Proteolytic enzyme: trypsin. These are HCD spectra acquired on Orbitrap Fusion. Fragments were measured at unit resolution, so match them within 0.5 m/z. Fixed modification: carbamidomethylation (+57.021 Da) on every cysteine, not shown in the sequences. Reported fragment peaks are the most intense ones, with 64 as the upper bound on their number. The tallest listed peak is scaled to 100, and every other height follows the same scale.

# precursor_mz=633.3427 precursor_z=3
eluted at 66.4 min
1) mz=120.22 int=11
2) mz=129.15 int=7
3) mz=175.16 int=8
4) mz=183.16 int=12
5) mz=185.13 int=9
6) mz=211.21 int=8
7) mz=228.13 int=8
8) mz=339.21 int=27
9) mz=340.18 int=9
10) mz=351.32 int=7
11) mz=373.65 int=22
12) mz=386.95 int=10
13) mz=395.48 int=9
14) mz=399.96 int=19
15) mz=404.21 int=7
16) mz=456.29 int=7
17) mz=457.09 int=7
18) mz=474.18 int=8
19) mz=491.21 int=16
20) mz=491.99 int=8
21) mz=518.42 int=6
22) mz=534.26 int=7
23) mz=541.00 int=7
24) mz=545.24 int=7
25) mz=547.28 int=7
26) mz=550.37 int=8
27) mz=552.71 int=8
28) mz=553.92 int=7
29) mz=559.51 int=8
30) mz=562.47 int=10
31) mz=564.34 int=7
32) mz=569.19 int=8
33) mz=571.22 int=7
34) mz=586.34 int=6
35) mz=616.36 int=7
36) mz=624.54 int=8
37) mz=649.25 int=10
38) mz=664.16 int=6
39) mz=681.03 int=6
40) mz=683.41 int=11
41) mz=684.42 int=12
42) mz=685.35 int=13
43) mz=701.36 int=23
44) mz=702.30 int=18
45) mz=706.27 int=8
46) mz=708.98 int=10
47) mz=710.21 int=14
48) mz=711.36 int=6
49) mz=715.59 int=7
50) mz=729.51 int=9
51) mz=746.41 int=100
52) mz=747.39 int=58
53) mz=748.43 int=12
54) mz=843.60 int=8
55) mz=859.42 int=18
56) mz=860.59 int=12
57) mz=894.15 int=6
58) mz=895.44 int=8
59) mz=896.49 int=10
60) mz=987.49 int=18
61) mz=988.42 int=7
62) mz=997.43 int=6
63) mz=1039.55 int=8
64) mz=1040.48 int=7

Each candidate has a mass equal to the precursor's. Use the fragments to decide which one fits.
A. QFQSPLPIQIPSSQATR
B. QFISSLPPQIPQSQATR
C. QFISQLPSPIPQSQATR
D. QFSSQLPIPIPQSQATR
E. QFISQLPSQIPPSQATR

A; QFQSPLPIQIPSSQATR. b and y ions with a match: 12 for A, 2 for B, 3 for C, 3 for D and 3 for E.

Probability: 99%
Marked peaks:
mz,ion
175.16,y1
373.65,y7^2
404.21,b3
456.29,b8^2
474.18,b4-17
491.21,b4
545.24,y5-17
571.22,b5-17
616.36,b11-18^2
649.25,y6
683.41,b6-18
684.42,b6-17
701.36,b6
746.41,y7
747.39,y7+i
859.42,y8
860.59,y8+i
987.49,y9
988.42,y9+i
1039.55,b9